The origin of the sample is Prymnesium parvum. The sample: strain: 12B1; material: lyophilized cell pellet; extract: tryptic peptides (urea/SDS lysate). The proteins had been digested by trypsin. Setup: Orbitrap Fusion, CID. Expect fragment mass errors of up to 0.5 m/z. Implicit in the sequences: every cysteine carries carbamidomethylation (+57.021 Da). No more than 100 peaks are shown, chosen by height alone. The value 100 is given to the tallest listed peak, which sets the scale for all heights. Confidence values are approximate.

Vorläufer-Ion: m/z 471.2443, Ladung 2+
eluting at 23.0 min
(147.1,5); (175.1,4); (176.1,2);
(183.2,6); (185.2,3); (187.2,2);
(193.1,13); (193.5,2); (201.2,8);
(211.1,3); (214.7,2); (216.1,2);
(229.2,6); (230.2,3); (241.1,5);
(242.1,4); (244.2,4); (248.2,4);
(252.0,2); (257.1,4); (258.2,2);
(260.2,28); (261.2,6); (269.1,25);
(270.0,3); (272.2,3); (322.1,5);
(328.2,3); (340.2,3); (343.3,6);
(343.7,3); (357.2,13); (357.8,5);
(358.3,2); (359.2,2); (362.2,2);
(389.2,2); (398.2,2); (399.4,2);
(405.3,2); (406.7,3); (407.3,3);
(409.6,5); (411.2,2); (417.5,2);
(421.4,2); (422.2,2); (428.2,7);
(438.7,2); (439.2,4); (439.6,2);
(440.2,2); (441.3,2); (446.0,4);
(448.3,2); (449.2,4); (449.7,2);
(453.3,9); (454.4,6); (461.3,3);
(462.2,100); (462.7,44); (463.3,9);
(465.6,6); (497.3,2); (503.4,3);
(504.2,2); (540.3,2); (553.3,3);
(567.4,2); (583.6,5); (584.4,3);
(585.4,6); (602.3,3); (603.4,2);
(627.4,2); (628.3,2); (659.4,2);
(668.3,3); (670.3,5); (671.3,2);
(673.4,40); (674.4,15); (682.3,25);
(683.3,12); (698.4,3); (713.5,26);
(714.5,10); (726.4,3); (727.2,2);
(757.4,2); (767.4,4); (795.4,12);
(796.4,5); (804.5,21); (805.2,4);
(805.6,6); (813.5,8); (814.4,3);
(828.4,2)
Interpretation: HMAVNELK (confident, 99%)
Mods: none | Monoisotopic mass: 940.4800 Da | Error: -6.4 ppm | Share of listed intensity explained: 46% | Bonds covered: 7 of 7 | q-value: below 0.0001 | Source protein: mitogen-activated protein kinase kinase (AB1Y20_023745, A0AB34JFL1) | Protein positions: 121-128 | Species: Prymnesium parvum | Neutral mass: 940.474 Da | Stretches of unproven order: none
Fragment ions: precursor-H2O++ at 462.2 | y6 at 673.4 | y2 at 260.2 | b6 at 682.3 | b2 at 269.1 | y7 at 804.5 | y6 M+1 at 674.4 | b6 M+1 at 683.3 | b7 at 795.4 | y1 at 147.1 | b7 M+1 at 796.4 | b3-H2O at 322.1 | a2 at 241.1 | b4 at 439.2 | y4 at 503.4 | b5 at 553.3 | b3 at 340.2 | y4 M+1 at 504.2